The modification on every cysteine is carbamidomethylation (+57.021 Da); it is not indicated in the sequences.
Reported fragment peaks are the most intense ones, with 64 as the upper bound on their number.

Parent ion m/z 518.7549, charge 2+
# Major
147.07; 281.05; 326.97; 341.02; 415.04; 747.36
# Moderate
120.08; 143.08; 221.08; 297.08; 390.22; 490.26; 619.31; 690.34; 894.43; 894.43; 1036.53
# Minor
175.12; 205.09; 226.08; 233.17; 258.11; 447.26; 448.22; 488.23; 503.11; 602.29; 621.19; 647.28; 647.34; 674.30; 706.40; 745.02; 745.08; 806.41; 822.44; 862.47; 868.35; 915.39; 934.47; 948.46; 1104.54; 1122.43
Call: AAFGAEEVSR - almost certain
Mods: none | Formula: C44H69N13O16 | Theoretical neutral mass: 1035.4985 Da | Backbone bonds with an ion: 6 of 9 | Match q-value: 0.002 | Protein match: Uncharacterized protein At5g48480 (LOC101499852, A0A1S2XNZ5) | Position in protein: 43-52 | Taxon: Cicer arietinum | Observed mass: 1035.495 Da | Order taken from the database: E7-S9
Assignments: 120.08 (immonium F), 143.08 (b2), 175.12 (y1), 258.11 (internal-GAE), 490.26 (y4), 602.29 (y5-NH3), 619.31 (y5), 690.34 (y6), 747.36 (y7), 894.43 (y8)

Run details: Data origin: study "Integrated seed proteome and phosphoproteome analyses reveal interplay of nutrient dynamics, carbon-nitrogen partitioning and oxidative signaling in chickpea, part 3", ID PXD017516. Species: Cicer arietinum. Proteins were proteolysed with trypsin. Spectra were acquired on TripleTOF 6600.